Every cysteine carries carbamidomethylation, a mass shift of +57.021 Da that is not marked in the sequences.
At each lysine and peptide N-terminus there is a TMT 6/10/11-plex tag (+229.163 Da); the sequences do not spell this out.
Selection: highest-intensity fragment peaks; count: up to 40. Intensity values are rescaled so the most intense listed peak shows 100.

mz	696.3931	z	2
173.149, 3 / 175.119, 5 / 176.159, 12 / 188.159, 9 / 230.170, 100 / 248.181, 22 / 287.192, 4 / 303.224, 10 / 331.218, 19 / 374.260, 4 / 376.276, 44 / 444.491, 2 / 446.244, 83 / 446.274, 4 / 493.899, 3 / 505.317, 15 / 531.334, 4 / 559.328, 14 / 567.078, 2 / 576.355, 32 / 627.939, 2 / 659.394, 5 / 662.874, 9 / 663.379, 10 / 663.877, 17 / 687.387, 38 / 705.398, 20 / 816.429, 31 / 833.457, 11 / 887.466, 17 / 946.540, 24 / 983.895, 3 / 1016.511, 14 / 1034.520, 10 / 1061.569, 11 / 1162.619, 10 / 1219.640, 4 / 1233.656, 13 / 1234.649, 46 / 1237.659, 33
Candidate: TDLQEAEK
Reliability: secure
Modifications: only the fixed ones
Elemental formula: C54[13C]8H104N12[15N]2O21
Monoisotopic mass: 1390.7710 Da
Precursor error: +0.5 ppm
Matched intensity: 68%
Cleavages seen: 7 of 7
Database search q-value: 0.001
Source protein: Protein phosphatase 1 regulatory subunit 12A (PPP1R12A, O14974)
Position in protein: 702-709
Species: Homo sapiens
Measured neutral mass: 1390.772 Da
Ions assigned: 230.17 is cleaved tag | 303.22 is a1 | 331.22 is b1 | 376.28 is y1 | 446.24 is b2 | 505.32 is y2 | 531.33 is a3 | 559.33 is b3 | 576.36 is y3 | 659.39 is a4 | 687.39 is b4 | 705.40 is y4 | 816.43 is b5 | 833.46 is y5 | 887.47 is b6 | 946.54 is y6 | 1016.51 is b7 | 1061.57 is y7

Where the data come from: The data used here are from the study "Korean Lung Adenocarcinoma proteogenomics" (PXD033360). Species: Homo sapiens. Proteins were digested with trypsin. MS instrument: Q Exactive | fragmentation: HCD.